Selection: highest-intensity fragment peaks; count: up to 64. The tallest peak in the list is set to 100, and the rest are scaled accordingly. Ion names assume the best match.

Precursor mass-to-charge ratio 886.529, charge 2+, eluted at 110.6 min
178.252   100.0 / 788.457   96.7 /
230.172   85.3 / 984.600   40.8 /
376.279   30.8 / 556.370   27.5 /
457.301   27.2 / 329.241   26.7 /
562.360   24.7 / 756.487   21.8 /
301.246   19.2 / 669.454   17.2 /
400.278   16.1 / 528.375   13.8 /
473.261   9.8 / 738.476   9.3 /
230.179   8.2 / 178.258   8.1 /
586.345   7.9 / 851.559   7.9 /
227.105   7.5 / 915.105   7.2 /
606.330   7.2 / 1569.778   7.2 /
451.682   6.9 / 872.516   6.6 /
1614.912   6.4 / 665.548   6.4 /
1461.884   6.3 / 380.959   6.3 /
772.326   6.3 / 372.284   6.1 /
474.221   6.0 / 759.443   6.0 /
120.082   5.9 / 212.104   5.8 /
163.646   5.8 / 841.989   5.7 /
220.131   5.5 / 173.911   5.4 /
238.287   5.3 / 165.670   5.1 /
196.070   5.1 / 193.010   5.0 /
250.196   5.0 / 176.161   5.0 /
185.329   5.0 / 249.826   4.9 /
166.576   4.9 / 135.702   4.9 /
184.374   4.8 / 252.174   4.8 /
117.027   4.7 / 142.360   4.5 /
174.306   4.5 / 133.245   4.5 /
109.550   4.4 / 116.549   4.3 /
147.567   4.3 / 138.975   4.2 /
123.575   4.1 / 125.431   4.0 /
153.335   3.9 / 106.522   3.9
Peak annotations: 376.279 (y1 +K[TMT6plex]) | 562.360 (y2 +W) | 788.457 (y4 +PE) | 329.241 (b1 +[TMT6plex]-V) | 400.278 (b2 +A) | 457.301 (b3 +G) | 556.370 (b4 +V) | 669.454 (b5 +L) | 756.487 (b6 +S) | 984.600 (b8 +LD) | 738.476 (b6-H2O) | 851.559 (b7-H2O) | 301.246 (a1) | 372.284 (a2) | 528.375 (a4) | 227.105 (internal PE) | 230.172 (cleaved tag)
Proposed peptide: [TMT6plex]-VAGVLSLDPEWK[TMT6plex], 0.99
Modified residues: a TMT 6/10/11-plex tag on the N-terminus and a TMT 6/10/11-plex tag on K12 | Formula: C77[13C]8H136N16[15N]2O22 | Backbone bonds with an ion: 9 of 11 | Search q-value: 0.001 | Source protein: pPIWI-RE three-gene island domain-containing protein (Dhaf_0646, B8FVS5) | Protein positions: 798-809 | Measured neutral mass: 1771.043 Da

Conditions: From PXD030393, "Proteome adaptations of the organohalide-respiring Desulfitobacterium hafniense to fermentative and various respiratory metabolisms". Organism(s): Desulfitobacterium hafniense DCB-2. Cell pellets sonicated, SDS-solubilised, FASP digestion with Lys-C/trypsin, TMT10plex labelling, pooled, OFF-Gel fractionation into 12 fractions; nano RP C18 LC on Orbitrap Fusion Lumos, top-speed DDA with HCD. Experimental condition: strain: DCB-2; material: cells; extract: OFF-Gel peptide fraction; fraction: 02. Proteolysis: trypsin. Mass spectrometer Orbitrap Fusion Lumos, fragmentation HCD.